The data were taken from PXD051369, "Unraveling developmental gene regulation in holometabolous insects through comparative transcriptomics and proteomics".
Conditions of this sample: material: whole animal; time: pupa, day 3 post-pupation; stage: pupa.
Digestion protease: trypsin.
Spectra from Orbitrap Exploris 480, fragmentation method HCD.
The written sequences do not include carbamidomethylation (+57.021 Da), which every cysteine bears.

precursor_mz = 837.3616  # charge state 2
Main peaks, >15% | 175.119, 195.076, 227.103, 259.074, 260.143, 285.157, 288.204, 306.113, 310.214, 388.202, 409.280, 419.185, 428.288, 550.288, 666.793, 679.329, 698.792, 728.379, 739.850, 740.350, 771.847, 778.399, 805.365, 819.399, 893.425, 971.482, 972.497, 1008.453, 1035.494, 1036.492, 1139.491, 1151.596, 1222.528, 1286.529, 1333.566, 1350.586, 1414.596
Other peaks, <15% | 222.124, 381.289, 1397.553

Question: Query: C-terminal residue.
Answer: Arginine, i.e. R.

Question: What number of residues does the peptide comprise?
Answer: It contains 13 residues.

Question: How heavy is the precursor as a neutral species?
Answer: The m/z less the proton mass (1.00728), all multiplied by 2, is 1672.709 Da.

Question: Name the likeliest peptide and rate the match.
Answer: MKQM(ox)MDDVEMMIR (prob. 90%); else MKQMM(ox)DDVEMMIR (prob. 10%)
Too few site-determining ions to place the modification firmly.

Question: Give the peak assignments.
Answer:
mz,ion
175.119,y1
260.143,b2
288.204,y2
388.202,b3
550.288,y4
679.329,y5
698.792,y11-H2O²⁺
739.850,y12-CH4SO²⁺
740.350,y12-CH4SO²⁺ isotope
771.847,y12²⁺
778.399,y6
805.365,parent-CH4SO²⁺
893.425,y7
1008.453,y8
1139.491,y9
1222.528,y10-CH4SO
1286.529,y10
1350.586,y11-CH4SO
1397.553,y11-NH3
1414.596,y11

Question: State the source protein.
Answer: Sex-specific storage-protein 1 (SP1, P09179), residues 333 to 345; the same sequence is also encoded elsewhere (other genes: 1).